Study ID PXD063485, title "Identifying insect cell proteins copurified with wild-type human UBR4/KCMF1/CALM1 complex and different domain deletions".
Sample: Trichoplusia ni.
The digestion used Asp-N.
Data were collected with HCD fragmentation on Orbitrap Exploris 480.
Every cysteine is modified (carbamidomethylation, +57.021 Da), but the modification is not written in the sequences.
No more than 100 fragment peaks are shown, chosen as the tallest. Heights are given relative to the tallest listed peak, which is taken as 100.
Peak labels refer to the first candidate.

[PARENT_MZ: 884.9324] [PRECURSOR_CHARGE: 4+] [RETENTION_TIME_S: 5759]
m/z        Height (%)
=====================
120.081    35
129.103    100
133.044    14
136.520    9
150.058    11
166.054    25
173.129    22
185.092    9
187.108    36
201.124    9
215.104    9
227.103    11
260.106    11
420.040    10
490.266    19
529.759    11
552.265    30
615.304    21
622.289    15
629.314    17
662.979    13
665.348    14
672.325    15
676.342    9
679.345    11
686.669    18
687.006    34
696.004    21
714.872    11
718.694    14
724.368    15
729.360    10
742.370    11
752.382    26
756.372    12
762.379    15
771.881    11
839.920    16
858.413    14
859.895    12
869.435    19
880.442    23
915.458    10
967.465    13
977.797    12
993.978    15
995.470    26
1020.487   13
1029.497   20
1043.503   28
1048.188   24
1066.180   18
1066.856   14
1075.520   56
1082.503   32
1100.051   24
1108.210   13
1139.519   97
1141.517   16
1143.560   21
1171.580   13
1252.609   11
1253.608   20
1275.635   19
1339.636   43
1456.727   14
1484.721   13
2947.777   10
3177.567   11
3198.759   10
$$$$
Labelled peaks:
150.058  y1 +M
552.265  y4 +RM[Oxidation]V
665.348  y5 +I
752.382  y6 +S
880.442  y7 +Q
995.470  y8 +D
1082.503  y9 +S
1139.519  y10 +G
1252.609  y11 +L
1339.636  y12 +S
967.465  y26^3
1108.210  y29^3 +KFF
215.104  b2 +DV
490.266  b4 +KF
839.920  b15^2
762.379  b20^3
1075.520  y10-CH4SO
1275.635  y12-CH4SO
1484.721  b27-NH3^2
187.108  a2
120.081  imm(F)
133.044  imm(C(cam))
Proposed peptides:
#1 DVKFFENRANGQSKGFCVISLGSDQSIRM[Oxidation]VM, moderate, 80%
#2 DVKFFENRANGQSKGFCVISLGSDQSIRMVM[Oxidation], very weak, 10%
Protein match: Cleavage and polyadenylation specificity factor subunit 6 (LOC113500207, A0A7E5W943); Location: 114-144